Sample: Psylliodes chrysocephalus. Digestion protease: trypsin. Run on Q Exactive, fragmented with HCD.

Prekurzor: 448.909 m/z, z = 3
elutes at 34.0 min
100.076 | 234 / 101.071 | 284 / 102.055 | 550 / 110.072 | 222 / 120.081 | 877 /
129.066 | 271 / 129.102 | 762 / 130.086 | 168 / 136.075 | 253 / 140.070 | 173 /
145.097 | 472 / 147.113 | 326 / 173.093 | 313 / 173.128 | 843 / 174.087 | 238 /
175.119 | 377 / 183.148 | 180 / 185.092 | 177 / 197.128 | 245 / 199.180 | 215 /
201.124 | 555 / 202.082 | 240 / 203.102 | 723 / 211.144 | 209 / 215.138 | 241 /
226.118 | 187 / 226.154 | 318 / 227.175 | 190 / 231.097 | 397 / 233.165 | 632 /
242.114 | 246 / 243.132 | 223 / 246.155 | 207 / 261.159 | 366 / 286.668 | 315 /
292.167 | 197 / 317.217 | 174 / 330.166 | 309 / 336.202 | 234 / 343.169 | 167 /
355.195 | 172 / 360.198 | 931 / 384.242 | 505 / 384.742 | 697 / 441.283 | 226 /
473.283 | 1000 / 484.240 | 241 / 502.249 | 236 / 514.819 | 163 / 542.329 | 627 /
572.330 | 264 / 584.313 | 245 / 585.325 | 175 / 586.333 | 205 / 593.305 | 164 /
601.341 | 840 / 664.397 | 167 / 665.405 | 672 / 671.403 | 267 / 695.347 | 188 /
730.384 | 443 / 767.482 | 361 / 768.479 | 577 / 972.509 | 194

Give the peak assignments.
imm Q: 101.07
imm E: 102.06
a2: 145.10
b2: 173.09
y1: 175.12
b3-H2O: 242.11
y2: 246.16
internal-SIE: 330.17
y3-NH3: 343.17
b4-H2O: 355.20
y3: 360.20
y4: 473.28
b5-H2O: 484.24
b5: 502.25
y5-NH3: 584.31
y5: 601.34
y6: 730.38
y8: 972.51

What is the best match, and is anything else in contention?
ATSIEIEQLNAR - 0.99

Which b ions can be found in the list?
b2 and b5.

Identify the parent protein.
Paramyosin (PSYICH_LOCUS13448, A0A9P0GES1), residues 517 to 528.

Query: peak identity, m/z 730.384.
The ion at m/z 730.384 is y6, corresponding to the last 6 residues (EQLNAR), charge 1+.

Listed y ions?
y1, y2, y3, y4, y5, y6 and y8.